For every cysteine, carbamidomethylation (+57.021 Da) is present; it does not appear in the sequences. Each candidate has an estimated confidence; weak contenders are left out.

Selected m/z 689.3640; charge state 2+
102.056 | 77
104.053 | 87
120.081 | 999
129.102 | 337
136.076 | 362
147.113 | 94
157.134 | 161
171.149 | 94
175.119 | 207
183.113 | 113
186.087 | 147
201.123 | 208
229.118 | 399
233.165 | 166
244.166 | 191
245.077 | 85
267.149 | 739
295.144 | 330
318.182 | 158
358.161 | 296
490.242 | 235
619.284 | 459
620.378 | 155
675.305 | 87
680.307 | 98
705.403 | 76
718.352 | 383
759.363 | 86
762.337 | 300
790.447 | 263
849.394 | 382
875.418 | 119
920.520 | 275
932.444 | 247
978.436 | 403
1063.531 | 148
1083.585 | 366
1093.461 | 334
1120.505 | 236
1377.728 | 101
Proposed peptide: FFYSNVFTKPK (prob. 99%)
PTMs: none; Molecular formula: C69H96N14O16; Mass error: +0.4 ppm; Protein match: Mitochondrial carrier protein, putative (Tb09.211.1750, Q38DX9); Protein's organism: Trypanosoma brucei; Neutral mass: 1376.713 Da; Residues whose order the peaks leave open: S4-V6, F7-K9
Annotated peaks: 120.081 is Imm-F | 129.102 is y(1)-H2O+ | 136.076 is Imm-Y | 147.113 is y(1)+ | 244.166 is y(2)+ | 267.149 is a(2)+ | 295.144 is b(2)+ | 620.378 is y(5)+ | 920.520 is y(8)+ | 1083.585 is y(9)+ | 1377.728 is p+

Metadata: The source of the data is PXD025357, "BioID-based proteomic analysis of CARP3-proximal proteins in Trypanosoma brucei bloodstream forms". The analysed material came from Trypanosoma brucei. Experimental condition: material: cells; time: bloodstream form. Digestion protease: trypsin. The data come from Q Exactive. Where isotope peaks gave a fragment's charge, it was converted to its singly charged m/z.